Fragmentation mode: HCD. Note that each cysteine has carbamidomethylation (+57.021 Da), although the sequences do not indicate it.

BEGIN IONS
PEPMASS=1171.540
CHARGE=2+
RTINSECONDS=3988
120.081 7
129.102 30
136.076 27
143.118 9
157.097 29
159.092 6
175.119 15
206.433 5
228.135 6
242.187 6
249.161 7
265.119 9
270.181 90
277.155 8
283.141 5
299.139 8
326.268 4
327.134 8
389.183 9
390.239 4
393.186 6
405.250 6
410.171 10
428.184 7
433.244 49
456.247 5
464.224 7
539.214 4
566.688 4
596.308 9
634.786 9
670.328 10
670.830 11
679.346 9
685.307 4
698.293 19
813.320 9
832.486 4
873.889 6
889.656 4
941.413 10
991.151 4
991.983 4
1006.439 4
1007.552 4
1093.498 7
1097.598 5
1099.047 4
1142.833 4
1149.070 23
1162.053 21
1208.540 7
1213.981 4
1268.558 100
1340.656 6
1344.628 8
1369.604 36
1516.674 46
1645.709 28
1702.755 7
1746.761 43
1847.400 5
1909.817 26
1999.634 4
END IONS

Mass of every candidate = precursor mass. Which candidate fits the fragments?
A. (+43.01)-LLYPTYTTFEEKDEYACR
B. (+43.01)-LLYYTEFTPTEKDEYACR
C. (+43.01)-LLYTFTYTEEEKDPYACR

B, (+43.01)-LLYYTEFTPTEKDEYACR. Number of matched b and y ions: 9 for A, 18 for B and 6 for C.

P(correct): 99%
Peak assignments: 120.081 imm(F), 129.102 a(1), 136.076 imm(Y), 157.097 b(1), 175.119 y(1), 242.187 a(2), 249.161 internal-LY-CO, 265.119 internal-YT, 270.181 b(2), 277.155 internal-LY, 299.139 internal-YY-CO, 327.134 internal-YY, 405.250 a(3), 410.171 internal-YYT-H2O, 428.184 internal-YYT, 433.244 b(3), 456.247 internal-PTEK, 596.308 b(4), 634.786 y(10) 2+, 679.346 b(5)-H2O, 685.307 y(11) 2+, 698.293 y(5), 813.320 y(6), 873.889 y(14) 2+, 941.413 y(7), 1093.498 y(17) 2+, 1268.558 y(10), 1369.604 y(11), 1516.674 y(12), 1645.709 y(13), 1746.761 y(14), 1909.817 y(15)